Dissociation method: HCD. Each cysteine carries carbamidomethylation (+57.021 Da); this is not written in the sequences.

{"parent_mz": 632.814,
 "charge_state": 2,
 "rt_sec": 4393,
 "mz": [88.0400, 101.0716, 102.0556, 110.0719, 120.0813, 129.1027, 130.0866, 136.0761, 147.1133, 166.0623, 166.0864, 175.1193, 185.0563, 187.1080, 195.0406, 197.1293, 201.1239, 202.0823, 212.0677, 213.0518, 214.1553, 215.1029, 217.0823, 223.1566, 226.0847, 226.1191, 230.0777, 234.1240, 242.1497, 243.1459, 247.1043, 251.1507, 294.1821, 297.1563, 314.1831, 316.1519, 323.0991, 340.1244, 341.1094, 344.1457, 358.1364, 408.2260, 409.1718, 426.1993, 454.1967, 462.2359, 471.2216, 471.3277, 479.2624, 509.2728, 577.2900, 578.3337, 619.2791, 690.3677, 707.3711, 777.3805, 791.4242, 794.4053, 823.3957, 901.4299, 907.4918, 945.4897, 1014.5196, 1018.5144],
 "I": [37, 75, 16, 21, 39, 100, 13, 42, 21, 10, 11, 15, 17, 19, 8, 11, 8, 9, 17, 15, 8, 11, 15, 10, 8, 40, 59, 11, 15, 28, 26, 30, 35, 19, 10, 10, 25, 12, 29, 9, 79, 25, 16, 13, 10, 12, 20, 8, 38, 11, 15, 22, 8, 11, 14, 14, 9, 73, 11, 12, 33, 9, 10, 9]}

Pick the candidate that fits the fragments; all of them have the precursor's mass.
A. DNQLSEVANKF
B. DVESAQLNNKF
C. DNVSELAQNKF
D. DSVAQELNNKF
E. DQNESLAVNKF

A, i.e. DNQLSEVANKF. Matched b and y fragment ions: 11 for A, 5 for B, 4 for C, 3 for D and 6 for E.

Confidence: very high
Explained peaks: 166.0864 y1, 294.1821 y2, 408.2260 y3, 479.2624 y4, 578.3337 y5, 707.3711 y6, 794.4053 y7, 907.4918 y8, 230.0777 b2, 358.1364 b3, 471.2216 b4, 462.2359 y4-NH3, 777.3805 y7-NH3, 1018.5144 y9-NH3, 509.2728 y9-H2O^2, 212.0677 b2-H2O, 213.0518 b2-NH3, 340.1244 b3-H2O, 341.1094 b3-NH3, 454.1967 b4-NH3, 88.0400 a1, 202.0823 a2, 201.1239 internal LS, 214.1553 internal QL-CO, 217.0823 internal SE, 242.1497 internal QL, 243.1459 internal NK, 314.1831 internal ANK, 316.1519 internal SEV, 101.0716 imm Q, 102.0556 imm E, 120.0813 imm F